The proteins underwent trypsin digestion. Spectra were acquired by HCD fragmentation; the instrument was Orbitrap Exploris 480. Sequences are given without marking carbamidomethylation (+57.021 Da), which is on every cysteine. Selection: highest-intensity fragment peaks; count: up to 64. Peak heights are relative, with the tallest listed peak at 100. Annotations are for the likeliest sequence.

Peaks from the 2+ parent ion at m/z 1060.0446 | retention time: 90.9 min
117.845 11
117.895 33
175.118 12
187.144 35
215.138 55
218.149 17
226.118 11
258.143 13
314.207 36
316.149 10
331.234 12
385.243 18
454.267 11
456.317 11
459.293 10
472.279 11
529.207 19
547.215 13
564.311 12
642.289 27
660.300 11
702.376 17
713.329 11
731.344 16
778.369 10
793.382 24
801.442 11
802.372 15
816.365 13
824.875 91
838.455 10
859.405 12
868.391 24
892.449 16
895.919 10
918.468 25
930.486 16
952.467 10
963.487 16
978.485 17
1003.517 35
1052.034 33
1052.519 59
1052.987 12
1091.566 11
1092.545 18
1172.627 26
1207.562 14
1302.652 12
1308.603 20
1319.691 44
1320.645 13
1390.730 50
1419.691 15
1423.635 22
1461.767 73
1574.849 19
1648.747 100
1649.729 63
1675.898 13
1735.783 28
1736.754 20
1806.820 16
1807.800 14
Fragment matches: y1+ at 175.118, b3+ at 316.149, y8+ at 778.369, y10+ at 978.485, y11+ at 1091.566
Hits:
- SEVLAADQTLLSLSSESAAAR, probable
Formula: C88H151N25O35 | Calculated monoisotopic mass: 2118.0804 Da | Precursor error: -2.7 ppm | Intensity explained: 4% | Bond coverage: 5 of 20 | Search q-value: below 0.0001 | Precursor neutral mass: 2118.075 Da
Probably co-isolated: TIVASPQDTDEAVNDFLER/2 at m/z 1060.51, with b2+ at 215.138, b3+ at 314.207, b4+ at 385.243, b5+ at 472.279, y4+ at 564.311, y6+ at 793.382, y7+ at 892.449, y8+ at 963.487, y10+ at 1207.562, y11+ at 1308.603, y12+ at 1423.635, y14+ at 1648.747, y15+ at 1735.783, y16+ at 1806.820